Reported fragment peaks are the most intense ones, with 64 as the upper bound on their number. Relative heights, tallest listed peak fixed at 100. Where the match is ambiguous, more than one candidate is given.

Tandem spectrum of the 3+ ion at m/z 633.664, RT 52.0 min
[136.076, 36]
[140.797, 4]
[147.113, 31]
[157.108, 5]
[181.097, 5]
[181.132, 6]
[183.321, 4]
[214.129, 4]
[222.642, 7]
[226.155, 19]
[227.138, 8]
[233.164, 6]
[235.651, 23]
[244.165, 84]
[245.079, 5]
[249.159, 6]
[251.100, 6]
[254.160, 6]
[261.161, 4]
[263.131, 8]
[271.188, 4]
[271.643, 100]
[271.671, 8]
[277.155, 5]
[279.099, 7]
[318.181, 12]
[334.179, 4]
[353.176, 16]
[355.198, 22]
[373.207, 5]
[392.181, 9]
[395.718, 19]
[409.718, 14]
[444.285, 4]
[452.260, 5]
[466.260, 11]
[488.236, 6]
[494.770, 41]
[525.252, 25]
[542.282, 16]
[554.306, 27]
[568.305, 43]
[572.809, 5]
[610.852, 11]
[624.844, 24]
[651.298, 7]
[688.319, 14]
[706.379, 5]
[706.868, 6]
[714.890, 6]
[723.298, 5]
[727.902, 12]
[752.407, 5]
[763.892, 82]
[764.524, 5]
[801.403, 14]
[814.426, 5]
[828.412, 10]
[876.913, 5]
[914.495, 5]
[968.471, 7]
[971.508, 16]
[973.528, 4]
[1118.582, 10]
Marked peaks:
ion	m/z
y1 +K	147.113
y2 +P	244.165
y3 +E	373.207
y4 +D	488.236
y5 +Y	651.298
y8 +GFL	968.471
b2^2+ +RR	157.108
b3^2+ +N	214.129
b4 +D	542.282
b4^2+	271.643
b5^2+ +Y	353.176
b6^2+ +L	409.718
b7^2+ +L	466.260
b8^2+ +G	494.770
b9^2+ +F	568.305
b10^2+ +L	624.844
b11^2+ +Y	706.379
b12^2+ +D	763.892
b13^2+ +E	828.412
y2-18	226.155
y2-17	227.138
y3-18	355.198
b4-17	525.252
b4-17^2+	263.131
b5-17	688.319
b6-17	801.403
b8-17	971.508
b9-17	1118.582
FL-28 internal	233.164
DE internal	245.079
YL-28 internal	249.159
DY-28 internal	251.100
FL internal	261.161
YL internal	277.155
DY internal	279.099
LGF internal	318.181
DYL internal	392.181
Imm-Y	136.076
Likeliest peptide: RRNDYLLGFLYDEPK
Match probability: 99%
Modifications: none
Elemental formula: C87H131N23O25
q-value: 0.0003
Protein match: Secreted phosphoprotein 24 (Spp2, Q62740)
Location: 152-166
Residues the ladder does not order: none

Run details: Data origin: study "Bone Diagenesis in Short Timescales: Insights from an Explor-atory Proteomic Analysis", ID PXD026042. Taxonomy: Rattus rattus. The sample: material: limb bone; extract: acid-insoluble guanidine hydrochloride extract. Protease for the digest: trypsin. Run on Q Exactive HF.